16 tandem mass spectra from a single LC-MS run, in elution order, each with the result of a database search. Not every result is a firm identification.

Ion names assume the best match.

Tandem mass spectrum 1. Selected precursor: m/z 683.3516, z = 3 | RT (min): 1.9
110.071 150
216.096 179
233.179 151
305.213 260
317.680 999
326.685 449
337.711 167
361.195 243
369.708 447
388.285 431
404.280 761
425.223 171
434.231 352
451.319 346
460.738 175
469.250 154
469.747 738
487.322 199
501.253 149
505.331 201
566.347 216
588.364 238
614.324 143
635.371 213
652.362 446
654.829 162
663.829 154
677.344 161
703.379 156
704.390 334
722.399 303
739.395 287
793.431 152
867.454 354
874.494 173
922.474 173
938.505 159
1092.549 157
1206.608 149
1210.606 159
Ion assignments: int SQ at 216.096, intact tag at 305.213, b1 at 404.280, y1 at 451.319, b2-18 at 487.322, b2 at 505.331, y2 at 566.347, b3-64 at 588.364, y3 at 635.371, b3 at 652.362, precursor-18^3+ at 677.344, y4-18 at 704.390, y4 at 722.399, b4 at 739.395, y5 at 793.431, b5 at 867.454, b6-64 at 874.494, y6 at 922.474, b6 at 938.505, y8-18 at 1092.549
Best match: (+304.21)-VTM(+15.99)SQASTEASS(-18.01)DK(+304.21)
Probability: 80%
Close rivals: (+304.21)-VTM(+15.99)SQASTEAS(-18.01)SDK(+304.21) (5%)
Positional isomers that this scan does not fully resolve.

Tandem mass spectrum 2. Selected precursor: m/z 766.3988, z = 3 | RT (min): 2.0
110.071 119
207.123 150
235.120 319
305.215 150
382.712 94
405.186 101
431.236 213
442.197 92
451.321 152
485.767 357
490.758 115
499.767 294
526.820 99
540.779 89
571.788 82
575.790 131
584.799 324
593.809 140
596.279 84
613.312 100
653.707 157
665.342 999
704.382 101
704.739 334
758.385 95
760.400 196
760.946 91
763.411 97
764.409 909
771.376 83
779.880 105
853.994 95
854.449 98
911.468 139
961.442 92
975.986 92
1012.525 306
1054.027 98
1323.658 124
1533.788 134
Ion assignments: H immonium at 110.071, int PH-28 at 207.123, int PH at 235.120, intact tag at 305.215, y1 at 451.321, b7-18^2+ at 490.758, b7^2+ at 499.767, b9-18^2+ at 584.799, b9^2+ at 593.809, b4 at 665.342, y13-18^2+ at 758.385, precursor-18^3+ at 760.400, b5 at 764.409, b13^2+ at 779.880, y6 at 854.449, y7 at 911.468, y8 at 1012.525, y13 at 1533.788
Best match: (+304.21)-STGDVPHTSVTGDSGSGK(+304.21)
Probability: 99%
Close rivals: none close
Modifications: a TMTpro tag on the N-terminus and a TMTpro tag on K18 | Calculated monoisotopic mass: 2296.1792 Da | Residues whose order the peaks leave open: S1-D4, P6-H7, T8-S9, S14-G17

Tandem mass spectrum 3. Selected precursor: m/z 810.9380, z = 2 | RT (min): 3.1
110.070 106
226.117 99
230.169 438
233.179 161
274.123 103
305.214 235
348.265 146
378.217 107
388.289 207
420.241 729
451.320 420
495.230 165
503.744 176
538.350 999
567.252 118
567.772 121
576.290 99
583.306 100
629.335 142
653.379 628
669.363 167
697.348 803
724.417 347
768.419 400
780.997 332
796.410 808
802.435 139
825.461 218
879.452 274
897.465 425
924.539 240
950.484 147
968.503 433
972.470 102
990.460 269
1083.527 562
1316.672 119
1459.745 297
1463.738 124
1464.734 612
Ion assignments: intact tag at 305.214, b1 at 420.241, y1 at 451.320, y2 at 538.350, b2 at 583.306, y3 at 653.379, b3 at 697.348, y4 at 724.417, a4 at 768.419, b4 at 796.410, y5 at 825.461, b5-18 at 879.452, b5 at 897.465, y6 at 924.539, b6-18 at 950.484, b6 at 968.503, b7 at 1083.527
Best match: (+304.21)-DYNVTAN(+0.98)SK(+304.21)
Probability: 99%
Close rivals: none close
Modifications: a TMTpro tag on the N-terminus, deamidation on N7 and a TMTpro tag on K9 | Calculated monoisotopic mass: 1619.8652 Da | Residues whose order the peaks leave open: none

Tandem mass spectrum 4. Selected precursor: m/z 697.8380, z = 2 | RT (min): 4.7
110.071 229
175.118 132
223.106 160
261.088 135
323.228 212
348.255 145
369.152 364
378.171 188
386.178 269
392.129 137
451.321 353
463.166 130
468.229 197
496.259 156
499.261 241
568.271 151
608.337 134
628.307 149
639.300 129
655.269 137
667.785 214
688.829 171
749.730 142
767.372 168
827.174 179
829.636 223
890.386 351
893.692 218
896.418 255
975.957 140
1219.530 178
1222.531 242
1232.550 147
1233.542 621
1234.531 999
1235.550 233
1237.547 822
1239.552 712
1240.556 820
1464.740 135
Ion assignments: y1 at 175.118, a1 at 348.255, y3-17 at 369.152, y3 at 386.178, int EMM at 392.129, y4 at 499.261, a3 at 608.337, y5 at 628.307, precursor-18^2+ at 688.829, b4 at 767.372, y7 at 890.386, b5 at 896.418
Best match: (+304.21)-AEMMELND(-18.01)R
Probability: 90%
Close rivals: none close
Modifications: a TMTpro tag on the N-terminus and dehydration on D8 | Calculated monoisotopic mass: 1393.6655 Da | Residues whose order the peaks leave open: A1-E2, N7-D8

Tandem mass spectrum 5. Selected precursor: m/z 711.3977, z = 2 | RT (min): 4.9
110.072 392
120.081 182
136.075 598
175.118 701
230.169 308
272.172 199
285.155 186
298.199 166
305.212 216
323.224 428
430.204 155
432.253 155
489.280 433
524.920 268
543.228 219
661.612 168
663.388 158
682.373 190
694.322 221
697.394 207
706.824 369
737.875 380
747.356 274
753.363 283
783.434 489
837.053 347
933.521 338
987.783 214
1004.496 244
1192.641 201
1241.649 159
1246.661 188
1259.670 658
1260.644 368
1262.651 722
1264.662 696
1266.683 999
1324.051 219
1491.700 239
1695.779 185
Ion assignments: y1 at 175.118, intact tag at 305.212, y4 at 489.280, y6 at 747.356, b6 at 933.521, y9 at 1004.496
Best match: (+304.21)-LSGIEEQVSR
Probability: 65%
Close rivals: none close

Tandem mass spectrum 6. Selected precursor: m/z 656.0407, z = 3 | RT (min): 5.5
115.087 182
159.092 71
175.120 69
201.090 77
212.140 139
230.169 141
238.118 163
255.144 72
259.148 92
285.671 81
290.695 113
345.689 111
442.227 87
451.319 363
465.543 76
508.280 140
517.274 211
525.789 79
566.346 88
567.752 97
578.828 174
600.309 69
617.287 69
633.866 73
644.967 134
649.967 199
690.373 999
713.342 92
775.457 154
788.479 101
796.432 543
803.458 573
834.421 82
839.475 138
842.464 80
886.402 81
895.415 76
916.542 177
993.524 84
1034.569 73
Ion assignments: y1 at 451.319, y2 at 566.346, b4 at 690.373, a5 at 775.457, y4 at 796.432, b5 at 803.458, b6 at 916.542
Best match: (+304.21)-QEAGLIPRTEDK(+304.21) selected as M+1
Probability: 90%
Close rivals: none close
Modifications: a TMTpro tag on the N-terminus and a TMTpro tag on K12 | Calculated monoisotopic mass: 1964.1188 Da | Residues whose order the peaks leave open: Q1-G4, P7-R8, T9-E10

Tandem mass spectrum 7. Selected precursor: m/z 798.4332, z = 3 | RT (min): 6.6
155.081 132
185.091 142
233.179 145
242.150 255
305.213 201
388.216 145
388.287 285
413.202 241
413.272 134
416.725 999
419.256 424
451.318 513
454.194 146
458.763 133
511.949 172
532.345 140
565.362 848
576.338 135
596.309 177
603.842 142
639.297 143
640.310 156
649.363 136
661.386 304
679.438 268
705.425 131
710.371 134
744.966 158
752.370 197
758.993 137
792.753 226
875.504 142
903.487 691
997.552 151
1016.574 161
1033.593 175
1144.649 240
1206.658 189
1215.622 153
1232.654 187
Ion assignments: int PS at 185.091, int LQ at 242.150, intact tag at 305.213, int PSDL at 413.202, b1 at 419.256, y1 at 451.318, b2 at 532.345, y2 at 565.362, b3 at 661.386, y3-17 at 705.425, precursor-17^3+ at 792.753, b6 at 903.487, b7 at 1016.574, b8 at 1144.649, y8-17 at 1232.654
Best match: (+304.21)-NLENGALQPSDLDR(+0.98)NK(+304.21)
Probability: 90%
Close rivals: none close
Modifications: a TMTpro tag on the N-terminus, citrullination on R14 and a TMTpro tag on K16 | Calculated monoisotopic mass: 2392.2843 Da | Residues whose order the peaks leave open: N4-A6, P9-R14

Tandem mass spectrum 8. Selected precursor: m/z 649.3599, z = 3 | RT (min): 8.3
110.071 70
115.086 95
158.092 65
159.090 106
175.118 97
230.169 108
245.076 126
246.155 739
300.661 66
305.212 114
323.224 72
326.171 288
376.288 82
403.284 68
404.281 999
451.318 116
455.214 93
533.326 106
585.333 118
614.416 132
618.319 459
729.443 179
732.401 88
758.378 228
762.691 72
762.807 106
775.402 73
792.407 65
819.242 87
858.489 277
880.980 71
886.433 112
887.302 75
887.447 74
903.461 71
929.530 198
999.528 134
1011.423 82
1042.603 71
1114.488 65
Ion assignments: y1-17 at 158.092, y1 at 175.118, int DE at 245.076, y2 at 246.155, y6-18^2+ at 300.661, intact tag at 305.212, int PLD at 326.171, a1 at 376.288, b1 at 404.281, int PLDE at 455.214, b3 at 614.416, y6 at 618.319, b4 at 729.443, b5 at 858.489, y8-17 at 886.433, y8 at 903.461, b6 at 929.530, y9-17 at 999.528, b7 at 1042.603
Best match: (+304.21)-VPLDEALQ(+0.98)RGTVDAR selected as M+1
Probability: 90%
Close rivals: none close
Modifications: a TMTpro tag on the N-terminus and deamidation on Q8 | Calculated monoisotopic mass: 1944.0601 Da | Residues whose order the peaks leave open: P2-L3, Q8-R9, G10-D13

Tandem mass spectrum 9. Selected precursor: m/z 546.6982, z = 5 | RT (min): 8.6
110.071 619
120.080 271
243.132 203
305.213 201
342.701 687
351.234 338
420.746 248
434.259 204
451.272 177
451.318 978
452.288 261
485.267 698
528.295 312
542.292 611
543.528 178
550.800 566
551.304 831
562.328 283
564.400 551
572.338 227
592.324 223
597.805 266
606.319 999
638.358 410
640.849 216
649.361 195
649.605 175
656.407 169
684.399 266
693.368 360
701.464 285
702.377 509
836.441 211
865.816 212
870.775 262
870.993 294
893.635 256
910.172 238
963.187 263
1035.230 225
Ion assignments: H immonium at 110.071, int IE at 243.132, intact tag at 305.213, b3^2+ at 342.701, y3^2+ at 351.234, b5^2+ at 420.746, b1 at 434.259, y5^2+ at 451.272, y1 at 451.318, b6^2+ at 485.267, b7^2+ at 542.292, y2 at 564.400, y7^2+ at 572.338, b8-17^2+ at 597.805, b8^2+ at 606.319, a3 at 656.407, b3 at 684.399, y9-18^2+ at 693.368, y3 at 701.464, y9^2+ at 702.377
Best match: (+304.21)-ELHVGENQIEMLEAEHLK(+304.21) selected as M+2
Probability: 99%
Close rivals: none close
Modifications: a TMTpro tag on the N-terminus and a TMTpro tag on K18 | Calculated monoisotopic mass: 2726.4558 Da | Residues whose order the peaks leave open: L2-H3, V4-G5, E10-M11, L12-E13, A14-E15

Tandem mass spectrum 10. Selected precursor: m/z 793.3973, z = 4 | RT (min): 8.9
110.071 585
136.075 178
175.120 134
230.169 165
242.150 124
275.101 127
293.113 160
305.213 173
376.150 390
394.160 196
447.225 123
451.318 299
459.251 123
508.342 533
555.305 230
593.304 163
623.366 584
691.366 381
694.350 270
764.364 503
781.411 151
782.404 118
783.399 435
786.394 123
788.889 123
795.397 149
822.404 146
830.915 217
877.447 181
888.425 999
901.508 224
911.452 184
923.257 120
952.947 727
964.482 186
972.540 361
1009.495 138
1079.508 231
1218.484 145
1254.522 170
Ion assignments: H immonium at 110.071, Y immonium at 136.075, int LQ at 242.150, intact tag at 305.213, y5-18^2+ at 447.225, y1 at 451.318, y2 at 508.342, b8^2+ at 555.305, y3 at 623.366, b4 at 691.366, b10^2+ at 694.350, y4 at 783.399, b12-18^2+ at 786.394, precursor-17^4+ at 788.889, b12^2+ at 795.397, b13-17^2+ at 822.404, b13^2+ at 830.915, b14^2+ at 888.425, b6 at 901.508, y5 at 911.452, b15^2+ at 952.947, b7 at 972.540, b16^2+ at 1009.495
Best match: (+304.21)-NASNPLAHYDTTADEILQQC(+57.02)DGK(+304.21) selected as M+1
Probability: 99%
Close rivals: none close
Modifications: a TMTpro tag on the N-terminus, carbamidomethylation on C20 and a TMTpro tag on K23 | Calculated monoisotopic mass: 3168.5643 Da | Residues whose order the peaks leave open: N1-N4, P5-L6, Y9-D10, L17-Q18

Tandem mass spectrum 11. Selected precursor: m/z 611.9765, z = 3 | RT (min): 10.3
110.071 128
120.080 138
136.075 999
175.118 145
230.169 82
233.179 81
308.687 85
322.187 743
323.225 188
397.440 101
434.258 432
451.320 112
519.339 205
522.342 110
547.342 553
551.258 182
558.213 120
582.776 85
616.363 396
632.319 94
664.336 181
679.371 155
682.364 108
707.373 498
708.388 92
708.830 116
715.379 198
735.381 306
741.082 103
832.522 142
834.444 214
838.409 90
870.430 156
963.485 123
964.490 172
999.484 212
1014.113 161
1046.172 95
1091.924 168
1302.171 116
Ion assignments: F immonium at 120.080, Y immonium at 136.075, y1 at 175.118, y2 at 322.187, b1 at 434.258, a2 at 519.339, b2 at 547.342, y4 at 551.258, y5 at 664.336, a3 at 679.371, b3 at 707.373, y6 at 735.381, y7 at 834.444, b4 at 870.430, y8 at 963.485, y8 iso1 at 964.490, b5 at 999.484
Best match: (+304.21)-EIC(+57.02)YEVALNDFR selected as M+1
Probability: 99%
Close rivals: none close
Modifications: a TMTpro tag on the N-terminus and carbamidomethylation on C3 | Calculated monoisotopic mass: 1831.9099 Da | Residues whose order the peaks leave open: N9-D10

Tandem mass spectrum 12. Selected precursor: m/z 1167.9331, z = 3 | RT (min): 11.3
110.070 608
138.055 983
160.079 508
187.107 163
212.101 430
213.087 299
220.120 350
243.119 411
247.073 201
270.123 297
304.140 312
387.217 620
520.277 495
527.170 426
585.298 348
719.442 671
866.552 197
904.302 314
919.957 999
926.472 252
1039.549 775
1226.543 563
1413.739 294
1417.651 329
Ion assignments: y4 at 719.442, b5 at 926.472, b6 at 1039.549
Best match: (+304.21)-YEDTLLLEDQPTGENEMVIMRPGNK(+304.21) selected as M+1
Probability: 60%
Close rivals: none close

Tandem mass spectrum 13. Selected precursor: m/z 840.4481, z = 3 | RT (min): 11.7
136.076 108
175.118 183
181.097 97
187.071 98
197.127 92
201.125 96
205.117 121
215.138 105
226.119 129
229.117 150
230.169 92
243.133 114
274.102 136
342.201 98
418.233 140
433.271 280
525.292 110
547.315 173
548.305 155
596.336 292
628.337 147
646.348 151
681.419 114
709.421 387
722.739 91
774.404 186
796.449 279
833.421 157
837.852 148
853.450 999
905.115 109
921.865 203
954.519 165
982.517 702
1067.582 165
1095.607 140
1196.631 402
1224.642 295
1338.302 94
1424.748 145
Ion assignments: Y immonium at 136.076, y1 at 175.118, int GE at 187.071, int T(-18.01)L at 197.127, int LS at 201.125, int LT at 215.138, int PQ at 226.119, int EV at 229.117, int EL at 243.133, int SGE at 274.102, int LEV at 342.201, b1 at 433.271, y10-18^2+ at 525.292, b2 at 596.336, y6 at 628.337, a3 at 681.419, b3 at 709.421, b4 at 796.449, y8 at 853.450, a6 at 954.519, b6 at 982.517, y10 at 1067.582, b7 at 1095.607, y11 at 1196.631, b8 at 1224.642, y13 at 1424.748
Best match: (+304.21)-QYLSGELEVELTPQGT(-18.01)LAER
Probability: 50%
Close rivals: (+304.21)-QYLSGELEVELTPQGTLAE(-18.01)R (25%)
Positional isomers that this scan does not fully resolve.

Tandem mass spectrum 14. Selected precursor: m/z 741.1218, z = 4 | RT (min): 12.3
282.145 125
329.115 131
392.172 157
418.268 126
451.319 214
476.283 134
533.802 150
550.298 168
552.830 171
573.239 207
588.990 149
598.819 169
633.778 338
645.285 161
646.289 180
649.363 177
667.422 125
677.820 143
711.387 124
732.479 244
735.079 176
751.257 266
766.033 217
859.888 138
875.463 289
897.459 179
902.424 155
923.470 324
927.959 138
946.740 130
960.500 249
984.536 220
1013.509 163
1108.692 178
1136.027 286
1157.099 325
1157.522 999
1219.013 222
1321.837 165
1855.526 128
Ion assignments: y4^2+ at 418.268, y1 at 451.319, b2 at 550.298, b3 at 649.363, b5 at 875.463
Best match: (+304.21)-MNVPETMNEVLDMSDDEVRK(+304.21) selected as M+1
Probability: 75%
Close rivals: none close

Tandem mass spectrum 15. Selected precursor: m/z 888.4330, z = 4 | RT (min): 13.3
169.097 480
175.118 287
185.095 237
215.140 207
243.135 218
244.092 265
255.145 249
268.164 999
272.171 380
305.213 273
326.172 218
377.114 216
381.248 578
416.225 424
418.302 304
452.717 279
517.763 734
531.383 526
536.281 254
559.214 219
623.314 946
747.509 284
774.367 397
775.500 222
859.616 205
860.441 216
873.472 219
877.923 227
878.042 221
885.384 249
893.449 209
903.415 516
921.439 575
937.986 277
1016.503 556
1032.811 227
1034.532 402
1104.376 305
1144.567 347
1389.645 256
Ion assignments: y1 at 175.118, int DGA at 244.092, y2-17 at 255.145, int PAV at 268.164, y2 at 272.171, intact tag at 305.213, int IPAV at 381.248, y4 at 416.225, b2 at 536.281, b3 at 623.314, y7 at 774.367, a6 at 893.449, y8 at 903.415, b6 at 921.439, y9 at 1016.503, b7 at 1034.532, y11 at 1144.567
Best match: (+304.21)-AC(+57.02)SPSNIPAVIITDMGTQEDGALEETQGSPR selected as M+2
Probability: 90%
Close rivals: none close
Modifications: a TMTpro tag on the N-terminus and carbamidomethylation on C2 | Calculated monoisotopic mass: 3547.7095 Da | Residues whose order the peaks leave open: A1-C2, P4-N6, P8-D20, G21-A22, E25-Q27, G28-S29

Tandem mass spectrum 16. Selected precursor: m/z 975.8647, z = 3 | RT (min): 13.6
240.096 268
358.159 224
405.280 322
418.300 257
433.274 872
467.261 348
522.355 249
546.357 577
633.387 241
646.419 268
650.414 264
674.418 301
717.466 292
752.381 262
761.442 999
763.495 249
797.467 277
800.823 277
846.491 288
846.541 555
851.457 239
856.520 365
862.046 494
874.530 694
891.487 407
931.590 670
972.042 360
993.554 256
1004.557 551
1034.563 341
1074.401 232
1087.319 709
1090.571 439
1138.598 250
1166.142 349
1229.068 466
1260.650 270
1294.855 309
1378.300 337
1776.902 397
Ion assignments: y2 at 522.355, b3 at 633.387, y3 at 650.414, y4 at 763.495, y5-18 at 874.530, b6 at 1004.557
Best match: (+304.21)-SIQEELQQLRQ(+0.98)SSEAEIQAK(+304.21) selected as M+1
Probability: 35%
Close rivals: (+304.21)-SIQEELQQ(+0.98)LRQSSEAEIQAK(+304.21) selected as M+1 (30%); (+304.21)-SIQEELQ(+0.98)QLRQSSEAEIQAK(+304.21) selected as M+1 (15%)

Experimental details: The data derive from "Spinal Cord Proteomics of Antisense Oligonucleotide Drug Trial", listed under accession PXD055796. The sample comes from Homo sapiens. Experimental condition: run type: fraction series; material: spinal cord tissue; extract: high-pH reversed-phase peptide fraction; fraction: 62. Cleaved with trypsin. Instrument: Orbitrap Astral (fragmentation by HCD).